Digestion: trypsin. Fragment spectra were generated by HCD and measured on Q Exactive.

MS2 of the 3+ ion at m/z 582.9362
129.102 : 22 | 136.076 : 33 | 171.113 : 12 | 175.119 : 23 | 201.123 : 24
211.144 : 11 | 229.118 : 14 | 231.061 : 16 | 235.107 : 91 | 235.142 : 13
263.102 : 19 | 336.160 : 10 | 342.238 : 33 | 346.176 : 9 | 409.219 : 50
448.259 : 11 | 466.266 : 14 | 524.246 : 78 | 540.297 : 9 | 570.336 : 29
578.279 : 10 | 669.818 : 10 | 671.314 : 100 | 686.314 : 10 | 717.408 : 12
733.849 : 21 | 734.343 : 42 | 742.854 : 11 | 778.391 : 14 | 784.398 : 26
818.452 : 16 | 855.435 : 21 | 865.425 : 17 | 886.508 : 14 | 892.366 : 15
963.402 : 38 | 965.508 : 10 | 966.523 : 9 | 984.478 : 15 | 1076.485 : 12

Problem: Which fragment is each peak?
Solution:
| m/z | ion |
|---|---|
| 175.119 | y1 |
| 409.219 | y3 |
| 524.246 | y4 |
| 671.314 | y5 |
| 336.160 | y5++ |
| 784.398 | y6 |
| 855.435 | y7 |
| 984.478 | y8 |
| 742.854 | y12++ |
| 263.102 | b2 |
| 892.366 | b7 |
| 963.402 | b8 |
| 1076.485 | b9 |
| 669.818 | y11-H2O++ |
| 733.849 | y12-H2O++ |
| 734.343 | y12-NH3++ |
| 235.107 | a2 |
| 136.076 | immonium Y |

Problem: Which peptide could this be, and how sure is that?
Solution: DFQEDKEALFDAYR
Confidence: near certain, 99%

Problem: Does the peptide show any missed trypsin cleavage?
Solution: Missed sites: 1, after K6.

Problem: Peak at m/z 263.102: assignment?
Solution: For m/z 263.102, the assignment is b2: the first 2 residues (DF), charge 1+.

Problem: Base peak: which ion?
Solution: The peak at m/z 671.314 belongs to y5, i.e. the last 5 residues (FDAYR), charge 1+.